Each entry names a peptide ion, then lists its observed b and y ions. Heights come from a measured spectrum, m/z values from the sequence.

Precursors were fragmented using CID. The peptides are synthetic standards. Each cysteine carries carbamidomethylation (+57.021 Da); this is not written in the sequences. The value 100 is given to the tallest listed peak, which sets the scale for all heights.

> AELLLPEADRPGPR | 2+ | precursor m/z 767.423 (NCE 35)
1) mass_to_charge = 272.172 relInt = 2 ion = y2+
2) mass_to_charge = 314.171 relInt = 28 ion = b3+
3) mass_to_charge = 329.193 relInt = 2 ion = y3+
4) mass_to_charge = 384.709 relInt = 7 ion = y7++
5) mass_to_charge = 426.246 relInt = 51 ion = y4+
6) mass_to_charge = 427.255 relInt = 31 ion = b4+
7) mass_to_charge = 497.757 relInt = 24 ion = y9++
8) mass_to_charge = 540.339 relInt = 17 ion = b5+
9) mass_to_charge = 554.803 relInt = 15 ion = b10++
10) mass_to_charge = 582.347 relInt = 100 ion = y5+
11) mass_to_charge = 610.841 relInt = 8 ion = y11++
12) mass_to_charge = 637.392 relInt = 3 ion = b6+
13) mass_to_charge = 667.383 relInt = 98 ion = y12++
14) mass_to_charge = 680.367 relInt = 3 ion = b13++
15) mass_to_charge = 697.374 relInt = 4 ion = y6+
16) mass_to_charge = 731.904 relInt = 3 ion = y13++
17) mass_to_charge = 837.472 relInt = 4 ion = b8+
18) mass_to_charge = 897.454 relInt = 1 ion = y8+
19) mass_to_charge = 952.499 relInt = 16 ion = b9+
20) mass_to_charge = 994.506 relInt = 41 ion = y9+
21) mass_to_charge = 1107.591 relInt = 5 ion = y10+
22) mass_to_charge = 1108.600 relInt = 27 ion = b10+
23) mass_to_charge = 1220.675 relInt = 1 ion = y11+
24) mass_to_charge = 1262.674 relInt = 3 ion = b12+
25) mass_to_charge = 1359.727 relInt = 3 ion = b13+

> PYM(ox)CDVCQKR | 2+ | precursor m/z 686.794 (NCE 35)
1) mass_to_charge = 261.123 relInt = 18 ion = b2+
2) mass_to_charge = 303.214 relInt = 10 ion = y2+
3) mass_to_charge = 345.689 relInt = 2 ion = y5++
4) mass_to_charge = 403.203 relInt = 2 ion = y6++
5) mass_to_charge = 408.159 relInt = 33 ion = b3+
6) mass_to_charge = 431.272 relInt = 16 ion = y3+
7) mass_to_charge = 483.218 relInt = 4 ion = y7++
8) mass_to_charge = 556.736 relInt = 77 ion = y8++
9) mass_to_charge = 568.189 relInt = 8 ion = b4+
10) mass_to_charge = 591.303 relInt = 52 ion = y4+
11) mass_to_charge = 599.738 relInt = 5 ion = b9++
12) mass_to_charge = 638.268 relInt = 100 ion = y9++
13) mass_to_charge = 690.372 relInt = 11 ion = y5+
14) mass_to_charge = 782.285 relInt = 9 ion = b6+
15) mass_to_charge = 805.398 relInt = 23 ion = y6+
16) mass_to_charge = 942.315 relInt = 5 ion = b7+
17) mass_to_charge = 965.429 relInt = 64 ion = y7+
18) mass_to_charge = 1070.374 relInt = 7 ion = b8+
19) mass_to_charge = 1112.465 relInt = 29 ion = y8+
20) mass_to_charge = 1198.469 relInt = 29 ion = b9+

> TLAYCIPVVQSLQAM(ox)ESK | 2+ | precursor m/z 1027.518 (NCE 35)
1) mass_to_charge = 510.223 relInt = 2 ion = y4+
2) mass_to_charge = 581.260 relInt = 5 ion = y5+
3) mass_to_charge = 609.270 relInt = 3 ion = b5+
4) mass_to_charge = 709.319 relInt = 4 ion = y6+
5) mass_to_charge = 722.354 relInt = 11 ion = b6+
6) mass_to_charge = 723.387 relInt = 3 ion = y13++
7) mass_to_charge = 803.402 relInt = 2 ion = y14++
8) mass_to_charge = 822.403 relInt = 2 ion = y7+
9) mass_to_charge = 884.934 relInt = 8 ion = y15++
10) mass_to_charge = 909.435 relInt = 11 ion = y8+
11) mass_to_charge = 918.475 relInt = 3 ion = b8+
12) mass_to_charge = 920.453 relInt = 4 ion = y16++
13) mass_to_charge = 1017.544 relInt = 4 ion = b9+
14) mass_to_charge = 1037.493 relInt = 6 ion = y9+
15) mass_to_charge = 1136.562 relInt = 11 ion = y10+
16) mass_to_charge = 1145.602 relInt = 3 ion = b10+
17) mass_to_charge = 1235.630 relInt = 2 ion = y11+
18) mass_to_charge = 1332.683 relInt = 100 ion = y12+
19) mass_to_charge = 1345.718 relInt = 1 ion = b12+
20) mass_to_charge = 1445.767 relInt = 11 ion = y13+
21) mass_to_charge = 1473.777 relInt = 2 ion = b13+
22) mass_to_charge = 1544.814 relInt = 1 ion = b14+
23) mass_to_charge = 1605.797 relInt = 5 ion = y14+
24) mass_to_charge = 1691.849 relInt = 1 ion = b15+

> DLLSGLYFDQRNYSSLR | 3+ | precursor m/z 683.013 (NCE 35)
1) mass_to_charge = 229.118 relInt = 11 ion = b2+
2) mass_to_charge = 342.202 relInt = 9 ion = b3+
3) mass_to_charge = 375.235 relInt = 1 ion = y3+
4) mass_to_charge = 429.234 relInt = 9 ion = b4+
5) mass_to_charge = 448.241 relInt = 2 ion = y7++
6) mass_to_charge = 462.267 relInt = 5 ion = y4+
7) mass_to_charge = 486.256 relInt = 2 ion = b5+
8) mass_to_charge = 512.270 relInt = 10 ion = y8++
9) mass_to_charge = 569.784 relInt = 7 ion = y9++
10) mass_to_charge = 599.340 relInt = 7 ion = b6+
11) mass_to_charge = 625.330 relInt = 3 ion = y5+
12) mass_to_charge = 643.318 relInt = 12 ion = y10++
13) mass_to_charge = 654.833 relInt = 6 ion = b11++
14) mass_to_charge = 711.854 relInt = 2 ion = b12++
15) mass_to_charge = 724.849 relInt = 23 ion = y11++
16) mass_to_charge = 739.373 relInt = 2 ion = y6+
17) mass_to_charge = 762.403 relInt = 4 ion = b7+
18) mass_to_charge = 781.392 relInt = 9 ion = y12++
19) mass_to_charge = 793.386 relInt = 8 ion = b13++
20) mass_to_charge = 809.902 relInt = 38 ion = y13++
21) mass_to_charge = 853.418 relInt = 100 ion = y14++
22) mass_to_charge = 909.960 relInt = 76 ion = y15++
23) mass_to_charge = 1024.499 relInt = 2 ion = b9+

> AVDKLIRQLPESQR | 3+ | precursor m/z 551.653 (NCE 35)
1) mass_to_charge = 171.113 relInt = 4 ion = b2+
2) mass_to_charge = 175.119 relInt = 2 ion = y1+
3) mass_to_charge = 286.140 relInt = 5 ion = b3+
4) mass_to_charge = 308.656 relInt = 13 ion = y5++
5) mass_to_charge = 390.210 relInt = 14 ion = y3+
6) mass_to_charge = 398.756 relInt = 7 ion = b7++
7) mass_to_charge = 414.235 relInt = 3 ion = b4+
8) mass_to_charge = 462.785 relInt = 6 ion = b8++
9) mass_to_charge = 507.278 relInt = 17 ion = y8++
10) mass_to_charge = 519.252 relInt = 41 ion = y4+
11) mass_to_charge = 527.319 relInt = 8 ion = b5+
12) mass_to_charge = 563.820 relInt = 34 ion = y9++
13) mass_to_charge = 567.853 relInt = 1 ion = b10++
14) mass_to_charge = 616.305 relInt = 93 ion = y5+
15) mass_to_charge = 620.362 relInt = 60 ion = y10++
16) mass_to_charge = 632.375 relInt = 6 ion = b11++
17) mass_to_charge = 640.403 relInt = 4 ion = b6+
18) mass_to_charge = 675.891 relInt = 3 ion = b12++
19) mass_to_charge = 684.410 relInt = 33 ion = y11++
20) mass_to_charge = 729.389 relInt = 4 ion = y6+
21) mass_to_charge = 739.920 relInt = 2 ion = b13++
22) mass_to_charge = 741.923 relInt = 100 ion = y12++
23) mass_to_charge = 791.457 relInt = 4 ion = y13++
24) mass_to_charge = 796.504 relInt = 2 ion = b7+
25) mass_to_charge = 857.448 relInt = 5 ion = y7+
26) mass_to_charge = 924.562 relInt = 2 ion = b8+
27) mass_to_charge = 1037.647 relInt = 6 ion = b9+

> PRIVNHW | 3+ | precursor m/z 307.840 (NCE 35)
1) mass_to_charge = 127.584 relInt = 3 ion = b2++
2) mass_to_charge = 184.126 relInt = 5 ion = b3++
3) mass_to_charge = 205.097 relInt = 50 ion = y1+
4) mass_to_charge = 228.603 relInt = 5 ion = y3++
5) mass_to_charge = 233.660 relInt = 14 ion = b4++
6) mass_to_charge = 254.161 relInt = 25 ion = b2+
7) mass_to_charge = 278.137 relInt = 17 ion = y4++
8) mass_to_charge = 290.682 relInt = 8 ion = b5++
9) mass_to_charge = 334.679 relInt = 5 ion = y5++
10) mass_to_charge = 342.156 relInt = 6 ion = y2+
11) mass_to_charge = 359.211 relInt = 100 ion = b6++
12) mass_to_charge = 367.245 relInt = 28 ion = b3+
13) mass_to_charge = 412.730 relInt = 33 ion = y6++
14) mass_to_charge = 456.199 relInt = 38 ion = y3+
15) mass_to_charge = 466.314 relInt = 3 ion = b4+
16) mass_to_charge = 555.267 relInt = 3 ion = y4+
17) mass_to_charge = 580.357 relInt = 16 ion = b5+

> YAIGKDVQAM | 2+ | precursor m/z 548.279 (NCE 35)
1) mass_to_charge = 221.095 relInt = 39 ion = y2+
2) mass_to_charge = 235.108 relInt = 63 ion = b2+
3) mass_to_charge = 348.192 relInt = 23 ion = b3+
4) mass_to_charge = 349.154 relInt = 13 ion = y3+
5) mass_to_charge = 405.213 relInt = 5 ion = b4+
6) mass_to_charge = 431.229 relInt = 66 ion = y8++
7) mass_to_charge = 438.235 relInt = 19 ion = b8++
8) mass_to_charge = 448.222 relInt = 3 ion = y4+
9) mass_to_charge = 466.747 relInt = 1 ion = y9++
10) mass_to_charge = 473.753 relInt = 95 ion = b9++
11) mass_to_charge = 533.308 relInt = 12 ion = b5+
12) mass_to_charge = 563.249 relInt = 2 ion = y5+
13) mass_to_charge = 648.335 relInt = 6 ion = b6+
14) mass_to_charge = 691.344 relInt = 9 ion = y6+
15) mass_to_charge = 747.404 relInt = 25 ion = b7+
16) mass_to_charge = 748.366 relInt = 100 ion = y7+
17) mass_to_charge = 861.450 relInt = 94 ion = y8+
18) mass_to_charge = 875.462 relInt = 88 ion = b8+
19) mass_to_charge = 932.487 relInt = 6 ion = y9+
20) mass_to_charge = 946.499 relInt = 47 ion = b9+

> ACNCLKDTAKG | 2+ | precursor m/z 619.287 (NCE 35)
1) mass_to_charge = 204.134 relInt = 21 ion = y2+
2) mass_to_charge = 232.075 relInt = 24 ion = b2+
3) mass_to_charge = 246.127 relInt = 3 ion = y5++
4) mass_to_charge = 275.171 relInt = 20 ion = y3+
5) mass_to_charge = 346.118 relInt = 8 ion = b3+
6) mass_to_charge = 376.219 relInt = 52 ion = y4+
7) mass_to_charge = 431.681 relInt = 1 ion = b7++
8) mass_to_charge = 482.205 relInt = 6 ion = b8++
9) mass_to_charge = 491.246 relInt = 42 ion = y5+
10) mass_to_charge = 503.753 relInt = 25 ion = y9++
11) mass_to_charge = 506.149 relInt = 14 ion = b4+
12) mass_to_charge = 581.771 relInt = 21 ion = b10++
13) mass_to_charge = 583.768 relInt = 34 ion = y10++
14) mass_to_charge = 732.425 relInt = 18 ion = y7+
15) mass_to_charge = 747.328 relInt = 1 ion = b6+
16) mass_to_charge = 862.355 relInt = 49 ion = b7+
17) mass_to_charge = 892.456 relInt = 7 ion = y8+
18) mass_to_charge = 963.402 relInt = 8 ion = b8+
19) mass_to_charge = 1006.499 relInt = 47 ion = y9+
20) mass_to_charge = 1034.439 relInt = 100 ion = b9+

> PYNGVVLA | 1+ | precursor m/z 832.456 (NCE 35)
1) mass_to_charge = 375.166 relInt = 21 ion = b3+
2) mass_to_charge = 432.188 relInt = 3 ion = b4+
3) mass_to_charge = 531.256 relInt = 40 ion = b5+
4) mass_to_charge = 630.325 relInt = 74 ion = b6+
5) mass_to_charge = 743.409 relInt = 100 ion = b7+

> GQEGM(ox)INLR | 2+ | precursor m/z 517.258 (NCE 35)
1) mass_to_charge = 175.119 relInt = 12 ion = y1+
2) mass_to_charge = 186.087 relInt = 30 ion = b2+
3) mass_to_charge = 258.169 relInt = 7 ion = y4++
4) mass_to_charge = 288.203 relInt = 17 ion = y2+
5) mass_to_charge = 315.130 relInt = 15 ion = b3+
6) mass_to_charge = 331.686 relInt = 3 ion = y5++
7) mass_to_charge = 360.197 relInt = 2 ion = y6++
8) mass_to_charge = 372.151 relInt = 3 ion = b4+
9) mass_to_charge = 402.246 relInt = 33 ion = y3+
10) mass_to_charge = 424.718 relInt = 20 ion = y7++
11) mass_to_charge = 488.748 relInt = 10 ion = y8++
12) mass_to_charge = 632.271 relInt = 17 ion = b6+
13) mass_to_charge = 662.365 relInt = 18 ion = y5+
14) mass_to_charge = 719.387 relInt = 70 ion = y6+
15) mass_to_charge = 746.314 relInt = 7 ion = b7+
16) mass_to_charge = 848.429 relInt = 100 ion = y7+
17) mass_to_charge = 859.398 relInt = 10 ion = b8+

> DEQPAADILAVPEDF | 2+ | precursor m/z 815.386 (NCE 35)
1) mass_to_charge = 507.209 relInt = 83 ion = y4+
2) mass_to_charge = 606.277 relInt = 19 ion = y5+
3) mass_to_charge = 612.262 relInt = 8 ion = b6+
4) mass_to_charge = 677.314 relInt = 10 ion = y6+
5) mass_to_charge = 727.289 relInt = 3 ion = b7+
6) mass_to_charge = 790.398 relInt = 8 ion = y7+
7) mass_to_charge = 840.373 relInt = 7 ion = b8+
8) mass_to_charge = 903.482 relInt = 2 ion = y8+
9) mass_to_charge = 953.457 relInt = 12 ion = b9+
10) mass_to_charge = 1018.509 relInt = 11 ion = y9+
11) mass_to_charge = 1024.495 relInt = 19 ion = b10+
12) mass_to_charge = 1089.546 relInt = 1 ion = y10+
13) mass_to_charge = 1123.563 relInt = 100 ion = b11+
14) mass_to_charge = 1257.636 relInt = 2 ion = y12+

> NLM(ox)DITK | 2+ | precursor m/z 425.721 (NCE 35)
1) mass_to_charge = 147.113 relInt = 4 ion = y1+
2) mass_to_charge = 228.134 relInt = 23 ion = b2+
3) mass_to_charge = 248.160 relInt = 10 ion = y2+
4) mass_to_charge = 361.245 relInt = 4 ion = y3+
5) mass_to_charge = 368.699 relInt = 21 ion = y6++
6) mass_to_charge = 375.170 relInt = 3 ion = b3+
7) mass_to_charge = 476.271 relInt = 13 ion = y4+
8) mass_to_charge = 490.197 relInt = 3 ion = b4+
9) mass_to_charge = 603.281 relInt = 5 ion = b5+
10) mass_to_charge = 623.307 relInt = 100 ion = y5+
11) mass_to_charge = 704.328 relInt = 5 ion = b6+
12) mass_to_charge = 736.391 relInt = 5 ion = y6+

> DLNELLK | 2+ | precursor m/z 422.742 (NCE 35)
1) mass_to_charge = 147.113 relInt = 11 ion = y1+
2) mass_to_charge = 229.118 relInt = 28 ion = b2+
3) mass_to_charge = 260.197 relInt = 10 ion = y2+
4) mass_to_charge = 308.687 relInt = 1 ion = y5++
5) mass_to_charge = 343.161 relInt = 3 ion = b3+
6) mass_to_charge = 365.229 relInt = 4 ion = y6++
7) mass_to_charge = 373.281 relInt = 6 ion = y3+
8) mass_to_charge = 472.204 relInt = 3 ion = b4+
9) mass_to_charge = 502.324 relInt = 8 ion = y4+
10) mass_to_charge = 585.288 relInt = 6 ion = b5+
11) mass_to_charge = 616.366 relInt = 100 ion = y5+
12) mass_to_charge = 698.372 relInt = 12 ion = b6+

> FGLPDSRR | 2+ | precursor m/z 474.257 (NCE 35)
1) mass_to_charge = 175.119 relInt = 25 ion = y1+
2) mass_to_charge = 205.097 relInt = 32 ion = b2+
3) mass_to_charge = 267.143 relInt = 2 ion = y4++
4) mass_to_charge = 315.670 relInt = 100 ion = y5++
5) mass_to_charge = 318.181 relInt = 21 ion = b3+
6) mass_to_charge = 331.220 relInt = 1 ion = y2+
7) mass_to_charge = 372.212 relInt = 21 ion = y6++
8) mass_to_charge = 387.201 relInt = 1 ion = b7++
9) mass_to_charge = 400.722 relInt = 20 ion = y7++
10) mass_to_charge = 415.234 relInt = 1 ion = b4+
11) mass_to_charge = 418.252 relInt = 77 ion = y3+
12) mass_to_charge = 530.261 relInt = 23 ion = b5+
13) mass_to_charge = 533.279 relInt = 5 ion = y4+
14) mass_to_charge = 630.332 relInt = 26 ion = y5+
15) mass_to_charge = 743.416 relInt = 2 ion = y6+
16) mass_to_charge = 773.394 relInt = 26 ion = b7+
17) mass_to_charge = 800.437 relInt = 5 ion = y7+